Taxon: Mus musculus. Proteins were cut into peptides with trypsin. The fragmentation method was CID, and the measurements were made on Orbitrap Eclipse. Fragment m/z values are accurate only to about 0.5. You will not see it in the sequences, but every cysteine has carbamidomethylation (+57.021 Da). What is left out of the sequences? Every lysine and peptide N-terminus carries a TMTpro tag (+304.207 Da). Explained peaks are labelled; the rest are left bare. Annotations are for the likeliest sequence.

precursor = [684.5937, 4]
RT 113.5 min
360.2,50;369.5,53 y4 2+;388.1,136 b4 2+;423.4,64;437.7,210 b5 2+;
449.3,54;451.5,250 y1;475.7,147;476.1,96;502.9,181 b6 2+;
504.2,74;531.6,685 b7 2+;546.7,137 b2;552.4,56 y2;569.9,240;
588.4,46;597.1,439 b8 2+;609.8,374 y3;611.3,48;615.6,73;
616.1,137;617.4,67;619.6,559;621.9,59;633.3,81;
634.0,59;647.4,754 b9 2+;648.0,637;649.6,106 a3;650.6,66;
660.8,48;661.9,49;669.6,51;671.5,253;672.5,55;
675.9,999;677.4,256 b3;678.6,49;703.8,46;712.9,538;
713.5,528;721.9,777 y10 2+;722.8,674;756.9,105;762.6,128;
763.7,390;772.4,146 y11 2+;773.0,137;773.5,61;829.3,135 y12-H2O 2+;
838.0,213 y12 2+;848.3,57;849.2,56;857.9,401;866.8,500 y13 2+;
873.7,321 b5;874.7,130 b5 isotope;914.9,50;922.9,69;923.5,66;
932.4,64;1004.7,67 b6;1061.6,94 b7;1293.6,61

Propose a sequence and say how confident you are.
LQMPVMGMTPADDFCQGTK 0.99

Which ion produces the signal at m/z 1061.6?
The identity of the m/z 1061.6 peak is b7: the first 7 residues (LQMPVMG), charge 1+.